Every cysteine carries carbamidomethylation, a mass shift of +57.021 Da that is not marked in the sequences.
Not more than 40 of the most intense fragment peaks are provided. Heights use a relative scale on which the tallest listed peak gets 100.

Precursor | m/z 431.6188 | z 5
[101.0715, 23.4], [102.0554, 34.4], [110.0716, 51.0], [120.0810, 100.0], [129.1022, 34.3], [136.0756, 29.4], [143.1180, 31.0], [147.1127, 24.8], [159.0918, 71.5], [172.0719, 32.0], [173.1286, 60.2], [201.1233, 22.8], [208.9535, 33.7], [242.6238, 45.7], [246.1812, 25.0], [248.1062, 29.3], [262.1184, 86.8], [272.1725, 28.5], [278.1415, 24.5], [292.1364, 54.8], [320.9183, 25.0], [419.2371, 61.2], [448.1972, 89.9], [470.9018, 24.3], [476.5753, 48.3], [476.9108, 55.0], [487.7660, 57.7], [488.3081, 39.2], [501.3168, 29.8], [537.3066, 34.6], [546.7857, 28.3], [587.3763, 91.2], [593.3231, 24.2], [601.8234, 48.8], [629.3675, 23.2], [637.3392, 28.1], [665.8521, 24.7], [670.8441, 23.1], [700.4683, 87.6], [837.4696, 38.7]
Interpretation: FNWYVNGAEVHHAQTKPR, probability 0.99
Calculated monoisotopic mass: 2153.0555 Da; Precursor error: +1.0 ppm; Backbone bonds with an ion: 11 of 17; Order not fixed by the main ion series: F1-N2, Y4-N6, H12-A13, T15-K16, P17-R18
Peak assignments: 120.0810 Imm-F; 448.1972 b3; 262.1184 b2; 159.0918 Imm-W; 419.2371 y7++; 487.7660 y8++; 110.0716 Imm-H; 601.8234 y10++; 837.4696 y7; 537.3066 y9++; 102.0554 Imm-E; 172.0719 internal NG; 501.3168 y4; 136.0756 Imm-Y; 272.1725 y2; 637.3392 y11++; 665.8521 y12++; 101.0715 Imm-Q; 629.3675 y5

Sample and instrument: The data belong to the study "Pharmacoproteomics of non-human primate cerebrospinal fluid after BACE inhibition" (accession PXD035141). Sampled organism(s): Macaca mulatta. Sample details: material: cerebrospinal fluid. Digestion protease: trypsin. The mass spectrometer used was Q Exactive, with HCD as the fragmentation method.